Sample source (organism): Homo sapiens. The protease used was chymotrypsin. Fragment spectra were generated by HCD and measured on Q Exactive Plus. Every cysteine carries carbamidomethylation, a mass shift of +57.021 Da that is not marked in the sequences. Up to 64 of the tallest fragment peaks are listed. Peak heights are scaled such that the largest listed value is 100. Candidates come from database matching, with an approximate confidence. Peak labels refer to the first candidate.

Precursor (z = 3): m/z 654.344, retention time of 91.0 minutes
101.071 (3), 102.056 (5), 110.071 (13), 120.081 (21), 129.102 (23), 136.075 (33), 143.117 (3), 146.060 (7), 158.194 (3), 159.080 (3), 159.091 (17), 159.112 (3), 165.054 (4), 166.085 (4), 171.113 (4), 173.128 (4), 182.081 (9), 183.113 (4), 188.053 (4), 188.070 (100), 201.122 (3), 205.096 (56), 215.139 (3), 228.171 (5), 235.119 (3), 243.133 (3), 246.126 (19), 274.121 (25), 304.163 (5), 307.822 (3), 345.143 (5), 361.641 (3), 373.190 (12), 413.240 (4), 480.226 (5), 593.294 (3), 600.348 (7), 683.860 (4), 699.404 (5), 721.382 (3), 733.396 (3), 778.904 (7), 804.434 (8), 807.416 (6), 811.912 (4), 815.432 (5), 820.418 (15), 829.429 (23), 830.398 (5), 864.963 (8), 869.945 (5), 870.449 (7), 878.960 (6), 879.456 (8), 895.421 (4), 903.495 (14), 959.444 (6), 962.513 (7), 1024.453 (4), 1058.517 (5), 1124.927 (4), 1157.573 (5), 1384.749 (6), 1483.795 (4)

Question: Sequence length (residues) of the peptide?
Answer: The peptide is 17 residues long.

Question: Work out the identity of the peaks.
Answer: 205.096 (y1) | 304.163 (y2) | 733.396 (y6) | 804.434 (y7) | 903.495 (y8) | 274.121 (b2) | 373.190 (b3) | 600.348 (b5) | 830.398 (b7) | 959.444 (b8) | 480.226 (b8^2) | 1058.517 (b9) | 1157.573 (b10) | 778.904 (b14^2) | 829.429 (b15^2) | 878.960 (b16^2) | 683.860 (b12-H2O^2) | 820.418 (b15-H2O^2) | 870.449 (b16-NH3^2) | 246.126 (a2) | 143.117 (VA-CO internal) | 171.113 (VA internal) | 173.128 (TV-CO internal) | 183.113 (TV-H2O internal) | 201.122 (TV internal) | 228.171 (VK internal) | 102.056 (immonium E) | 159.091 (immonium W) | 879.456 (b16^2 iso1)

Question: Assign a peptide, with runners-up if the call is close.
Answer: CLVKVDDEVVARTATVW
Assignment confidence: 99%